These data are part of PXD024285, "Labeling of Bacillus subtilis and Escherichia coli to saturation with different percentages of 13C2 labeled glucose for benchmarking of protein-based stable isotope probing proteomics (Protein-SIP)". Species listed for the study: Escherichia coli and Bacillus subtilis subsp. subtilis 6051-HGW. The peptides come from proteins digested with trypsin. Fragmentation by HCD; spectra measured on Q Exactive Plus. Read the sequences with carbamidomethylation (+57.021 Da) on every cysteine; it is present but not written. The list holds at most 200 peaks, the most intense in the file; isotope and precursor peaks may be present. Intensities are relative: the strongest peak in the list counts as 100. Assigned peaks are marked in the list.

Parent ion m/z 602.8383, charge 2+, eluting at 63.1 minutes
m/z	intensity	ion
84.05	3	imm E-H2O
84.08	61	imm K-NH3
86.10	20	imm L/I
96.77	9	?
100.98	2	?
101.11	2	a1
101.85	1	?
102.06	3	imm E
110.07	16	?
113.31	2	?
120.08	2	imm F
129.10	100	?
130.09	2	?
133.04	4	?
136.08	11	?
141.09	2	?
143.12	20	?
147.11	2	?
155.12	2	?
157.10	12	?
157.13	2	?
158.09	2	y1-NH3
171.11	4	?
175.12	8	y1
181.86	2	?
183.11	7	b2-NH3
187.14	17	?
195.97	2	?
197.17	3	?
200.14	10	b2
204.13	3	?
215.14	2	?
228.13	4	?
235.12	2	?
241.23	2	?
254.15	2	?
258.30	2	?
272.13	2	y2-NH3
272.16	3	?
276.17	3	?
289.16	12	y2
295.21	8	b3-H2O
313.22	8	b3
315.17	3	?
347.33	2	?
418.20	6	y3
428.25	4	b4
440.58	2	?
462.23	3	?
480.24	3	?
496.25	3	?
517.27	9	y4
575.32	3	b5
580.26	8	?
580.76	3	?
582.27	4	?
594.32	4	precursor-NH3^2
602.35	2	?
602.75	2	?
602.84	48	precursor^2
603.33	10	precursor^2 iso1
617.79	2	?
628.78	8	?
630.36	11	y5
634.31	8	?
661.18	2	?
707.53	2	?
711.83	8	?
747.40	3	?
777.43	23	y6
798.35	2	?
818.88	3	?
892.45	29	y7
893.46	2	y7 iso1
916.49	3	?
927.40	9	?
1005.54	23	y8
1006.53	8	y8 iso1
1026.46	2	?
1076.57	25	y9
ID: KAIDFLVENR
Chance of being right: 99%
Modified residues: none
Error: +0.7 ppm
Intensity explained: 52%
Bonds covered: 9 of 9
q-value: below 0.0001
From protein: Trigger factor (tig, P80698)
Location: 415-424
Protein's organism: Bacillus subtilis